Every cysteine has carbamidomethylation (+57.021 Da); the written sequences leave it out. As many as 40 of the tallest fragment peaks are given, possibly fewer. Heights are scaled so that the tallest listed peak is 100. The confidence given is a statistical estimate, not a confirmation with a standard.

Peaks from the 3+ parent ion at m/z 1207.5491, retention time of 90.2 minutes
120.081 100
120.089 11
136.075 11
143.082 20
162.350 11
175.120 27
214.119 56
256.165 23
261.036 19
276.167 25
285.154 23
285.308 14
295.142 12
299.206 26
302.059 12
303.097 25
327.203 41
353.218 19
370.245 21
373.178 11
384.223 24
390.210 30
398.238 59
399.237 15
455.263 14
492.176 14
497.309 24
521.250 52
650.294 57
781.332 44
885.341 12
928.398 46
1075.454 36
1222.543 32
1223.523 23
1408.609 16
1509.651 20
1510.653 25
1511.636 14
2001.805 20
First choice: AAALAVGYEGAGTVEFIFDNDTGEFFFMEMNTR [confident]
Modified residues: none; Chemical formula: C163H234N38O52S2; Theoretical neutral mass: 3619.6276 Da; Mass error: -0.6 ppm; Explained intensity: 72%; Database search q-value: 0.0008; Neutral mass: 3619.625 Da; Order taken from the database: G7-D21, G23-E24
Fragment ions: [(120.081, "imm. F"), (398.238, "b5+"), (650.294, "y5+"), (214.119, "b3+"), (521.250, "y4+"), (928.398, "y7+"), (781.332, "y6+"), (327.203, "b4+"), (1222.543, "y9+"), (390.210, "y3+"), (175.120, "y1+"), (299.206, "a4+"), (276.167, "y2+"), (1510.653, "y12+ iso1"), (497.309, "b6+"), (256.165, "int AAL"), (370.245, "a5+"), (1509.651, "y12+"), (143.082, "b2+"), (1408.609, "y11+"), (492.176, "int FDND"), (295.142, "int FF"), (136.075, "imm. Y")]

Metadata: The sample comes from Aspergillus fumigatus CEA10. Experimental condition: strain: CEA10; extract: SDS buffer extract. Digest: trypsin. The experiment used Q Exactive HF as its mass spectrometer.